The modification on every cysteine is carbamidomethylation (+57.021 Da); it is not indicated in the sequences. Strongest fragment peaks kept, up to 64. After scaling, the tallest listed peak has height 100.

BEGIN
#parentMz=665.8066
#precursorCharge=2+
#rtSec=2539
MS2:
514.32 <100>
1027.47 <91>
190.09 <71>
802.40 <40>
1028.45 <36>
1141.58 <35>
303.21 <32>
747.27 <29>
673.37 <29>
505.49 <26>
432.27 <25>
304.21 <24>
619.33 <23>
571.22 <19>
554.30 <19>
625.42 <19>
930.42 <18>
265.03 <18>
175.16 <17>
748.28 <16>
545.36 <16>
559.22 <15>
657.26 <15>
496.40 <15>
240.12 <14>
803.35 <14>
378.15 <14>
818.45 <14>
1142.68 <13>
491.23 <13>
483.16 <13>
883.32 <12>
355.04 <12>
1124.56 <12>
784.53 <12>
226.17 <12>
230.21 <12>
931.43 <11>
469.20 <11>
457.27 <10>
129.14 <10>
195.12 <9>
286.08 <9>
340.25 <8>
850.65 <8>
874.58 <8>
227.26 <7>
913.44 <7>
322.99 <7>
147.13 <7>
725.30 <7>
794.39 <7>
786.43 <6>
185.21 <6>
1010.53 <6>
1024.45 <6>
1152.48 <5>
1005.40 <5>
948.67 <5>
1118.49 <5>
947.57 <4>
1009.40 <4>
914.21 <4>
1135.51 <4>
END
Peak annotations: 175.16 is y1, 190.09 is b1, 286.08 is b2-H2O, 303.21 is y2, 432.27 is y3, 514.32 is y8++, 545.36 is y4, 571.22 is y9++, 673.37 is y5, 786.43 is b6, 802.40 is y6, 803.35 is y6 isotope, 913.44 is y7-NH3, 930.42 is y7, 931.43 is y7 isotope, 1009.40 is y8-H2O, 1027.47 is y8, 1124.56 is y9-NH3, 1141.58 is y9, 1142.68 is y9 isotope
Proposed sequence: (ac)-M(ox)NPQEQLEQR (confidence 99%)
Modifications: acetylation on the N-terminus and oxidation on M1
Matched intensity: 52%
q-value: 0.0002
Neutral mass: 1329.599 Da
Order not shown by the fragments: none

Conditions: Sample origin: Danio rerio. The sample: material: extracellular vesicles. Proteins were proteolysed with trypsin. Tandem mass spectra were obtained on LTQ Orbitrap by means of HCD fragmentation. Fragment m/z values are accurate only to about 0.5.